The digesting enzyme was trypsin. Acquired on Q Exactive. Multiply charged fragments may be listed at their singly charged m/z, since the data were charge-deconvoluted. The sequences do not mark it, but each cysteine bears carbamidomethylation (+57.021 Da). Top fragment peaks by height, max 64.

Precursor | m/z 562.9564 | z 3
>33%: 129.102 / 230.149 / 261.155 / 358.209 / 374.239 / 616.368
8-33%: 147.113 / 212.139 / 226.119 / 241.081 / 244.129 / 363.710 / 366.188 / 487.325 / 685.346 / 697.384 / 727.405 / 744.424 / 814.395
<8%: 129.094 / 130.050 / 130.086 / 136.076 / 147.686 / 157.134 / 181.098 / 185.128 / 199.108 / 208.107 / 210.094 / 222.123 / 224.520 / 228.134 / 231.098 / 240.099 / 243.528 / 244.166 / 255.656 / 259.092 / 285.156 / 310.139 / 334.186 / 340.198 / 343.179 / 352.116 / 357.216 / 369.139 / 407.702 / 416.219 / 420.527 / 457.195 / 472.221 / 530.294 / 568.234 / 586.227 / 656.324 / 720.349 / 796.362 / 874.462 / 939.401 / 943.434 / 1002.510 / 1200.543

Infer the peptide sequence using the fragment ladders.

A neutral mass of 1685.847 Da follows from the precursor at m/z 562.9564 with charge 3+.

The y-ion series, read from the C-terminus, with a start of 19.018 (water plus a proton):
y1 147.113: +128.095 = K
y2 261.155: +114.042 = N
y3 374.239: +113.084 = L/I
y4 487.325: +113.086 = L/I
y5 616.368: +129.043 = E
y6 744.424: +128.056 = Q
y8 1002.510: +258.086 = a mass that would fit E + E
Last y ion to MH+: 684.34 = an open gap

Reading from the N-terminal end, the b series starts at a proton (1.007):
b2 230.149: +229.142 = a gap that fits K + T (order open)
b3 358.209: +128.060 = Q
b 685.346: +327.137 = an open gap
b 814.395: +129.049 = E
b 943.434: +129.039 = E
b 1200.543: +257.109 = a gap that fits A + W, or E + Q (order open)

These singly charged ions give only part of the sequence: {229.142}Q{327.137}EEQELLNK. Read L as L or I.

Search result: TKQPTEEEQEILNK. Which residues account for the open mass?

229.142 = TK (calculated 229.143)
327.137 = PTE (calculated 327.143)
Peptide mass: 1685.847 Da (calculated).

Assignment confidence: 99%
Fragment annotation: {"y1-H2O": 129.102, "y1-NH3": 130.086, "y1": 147.113, "PT-H2O internal": 181.098, "PT internal": 199.108, "b2-H2O": 212.139, "QP internal": 226.119, "b4++": 228.134, "b2": 230.149, "TE internal": 231.098, "EE-H2O internal": 241.081, "y2-NH3": 244.129, "y4++": 244.166, "EE internal": 259.092, "y2": 261.155, "b3-H2O": 340.198, "b6++": 343.179, "y3-NH3": 357.216, "b3": 358.209, "y6-H2O++": 363.710, "y3": 374.239, "b7++": 407.702, "PTEE internal": 457.195, "b8++": 472.221, "y4": 487.325, "y5": 616.368, "y11-H2O++": 656.324, "b6": 685.346, "y12-H2O++": 720.349, "y6-NH3": 727.405, "y6": 744.424, "b7": 814.395, "b8": 943.434, "y8": 1002.510, "b10": 1200.543}